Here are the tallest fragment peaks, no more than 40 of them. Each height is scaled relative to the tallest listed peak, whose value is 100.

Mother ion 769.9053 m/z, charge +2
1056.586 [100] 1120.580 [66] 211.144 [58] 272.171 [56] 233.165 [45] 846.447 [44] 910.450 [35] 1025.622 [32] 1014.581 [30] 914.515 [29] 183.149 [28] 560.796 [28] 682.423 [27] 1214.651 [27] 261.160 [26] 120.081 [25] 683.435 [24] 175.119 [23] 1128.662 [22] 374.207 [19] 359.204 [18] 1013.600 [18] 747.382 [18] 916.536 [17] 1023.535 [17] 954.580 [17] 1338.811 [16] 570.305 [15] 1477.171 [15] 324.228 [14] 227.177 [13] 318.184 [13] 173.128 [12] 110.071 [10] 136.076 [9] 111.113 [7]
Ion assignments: 175.119 [y(1) +R], 359.204 [y(3) +PS], 747.382 [y(6) +LQM(+15.99)], 910.450 [y(7) +Y], 1023.535 [y(8) +I], 1120.580 [y(9) +P], 560.796 [y(9)^2], 261.160 [b(2) +FL], 318.184 [b(3) +G], 846.447 [y(7)-CH4SO], 1056.586 [y(9)-CH4SO], 1214.651 [y(11)-CH4SO], 233.165 [a(2)], 374.207 [internal-PIY], 120.081 [immonium F], 136.076 [immonium Y]
Rank 1: FLGTPIYLQM(+15.99)PSR
Confidence: 99%
Formula: C71H111N17O19S; Theoretical neutral mass: 1537.7963 Da; Mass error: -0.2 ppm; From protein: D-3-phosphoglycerate dehydrogenase (TGME49_239820, A0A125YMY9); Location: 458-470; Species: Toxoplasma gondii

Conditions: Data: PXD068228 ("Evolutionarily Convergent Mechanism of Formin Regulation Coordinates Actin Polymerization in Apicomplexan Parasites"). In terms of species, the sample is from Toxoplasma gondii ME49. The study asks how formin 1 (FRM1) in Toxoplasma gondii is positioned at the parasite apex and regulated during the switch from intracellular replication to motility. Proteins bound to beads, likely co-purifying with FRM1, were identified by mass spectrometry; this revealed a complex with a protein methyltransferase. The sample: strain: ME49; extract: in-gel tryptic digest. Proteins were proteolysed with trypsin. The experiment used Orbitrap Eclipse as its mass spectrometer.